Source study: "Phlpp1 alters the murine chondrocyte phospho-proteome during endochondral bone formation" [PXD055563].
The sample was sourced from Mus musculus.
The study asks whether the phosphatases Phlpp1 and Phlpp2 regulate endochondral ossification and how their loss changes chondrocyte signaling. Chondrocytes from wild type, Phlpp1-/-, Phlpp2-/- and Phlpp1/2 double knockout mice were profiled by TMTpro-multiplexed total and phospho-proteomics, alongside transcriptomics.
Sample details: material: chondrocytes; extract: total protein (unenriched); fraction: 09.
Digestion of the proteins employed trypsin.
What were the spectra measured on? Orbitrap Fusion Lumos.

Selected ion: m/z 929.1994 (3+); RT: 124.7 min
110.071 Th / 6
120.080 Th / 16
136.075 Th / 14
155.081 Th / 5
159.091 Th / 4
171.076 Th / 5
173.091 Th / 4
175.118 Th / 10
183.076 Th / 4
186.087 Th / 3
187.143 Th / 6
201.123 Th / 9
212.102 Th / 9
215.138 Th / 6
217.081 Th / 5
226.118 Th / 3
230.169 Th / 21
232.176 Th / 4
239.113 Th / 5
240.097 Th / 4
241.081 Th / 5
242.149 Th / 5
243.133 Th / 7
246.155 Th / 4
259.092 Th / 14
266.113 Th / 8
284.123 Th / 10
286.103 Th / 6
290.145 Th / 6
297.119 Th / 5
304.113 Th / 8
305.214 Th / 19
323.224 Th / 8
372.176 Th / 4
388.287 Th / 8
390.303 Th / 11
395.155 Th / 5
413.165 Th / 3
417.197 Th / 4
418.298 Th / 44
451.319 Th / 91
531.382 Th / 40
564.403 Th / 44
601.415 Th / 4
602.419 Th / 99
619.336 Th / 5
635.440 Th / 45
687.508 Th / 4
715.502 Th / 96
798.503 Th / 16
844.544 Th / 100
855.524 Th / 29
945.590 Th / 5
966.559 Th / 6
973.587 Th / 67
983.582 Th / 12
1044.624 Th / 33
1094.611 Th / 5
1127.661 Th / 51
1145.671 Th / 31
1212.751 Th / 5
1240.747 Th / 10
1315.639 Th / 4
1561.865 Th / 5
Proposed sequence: [TMTpro]-LLALEEATLSTDLQQGYALK[TMTpro], 99%
Chemical formula: C113[13C]14H211N25[15N]4O39
Monoisotopic mass: 2784.5770 Da
Precursor mass error: -0.2 ppm
Intensity explained: 85%
Protein match: E3 ubiquitin-protein ligase UBR4 (Ubr4, A2AN08)
Position in protein: 4217-4236
Assigned peaks: 136.075: imm. Y | 155.081: internal AT-H2O | 173.091: internal AT | 186.087: internal QG | 187.143: internal TL-CO | 201.123: internal LS | 215.138: internal TL | 217.081: internal TD | 241.081: internal EE-H2O | 242.149: internal LQ | 243.133: internal LE | 259.092: internal EE | 286.103: internal STD-H2O | 304.113: internal STD | 305.214: intact tag | 372.176: internal LEE | 390.303: a1 | 417.197: internal LSTD | 418.298: b1 | 451.319: y1 | 531.382: b2 | 564.403: y2 | 602.419: b3 | 635.440: y3 | 687.508: a4 | 715.502: b4 | 798.503: y4 | 844.544: b5 | 855.524: y5 | 945.590: a6 | 966.559: y6-NH3 | 973.587: b6 | 983.582: y6 | 1044.624: b7 | 1094.611: y7-NH3 | 1127.661: b8-H2O | 1145.671: b8 | 1240.747: b9-H2O | 1561.865: b12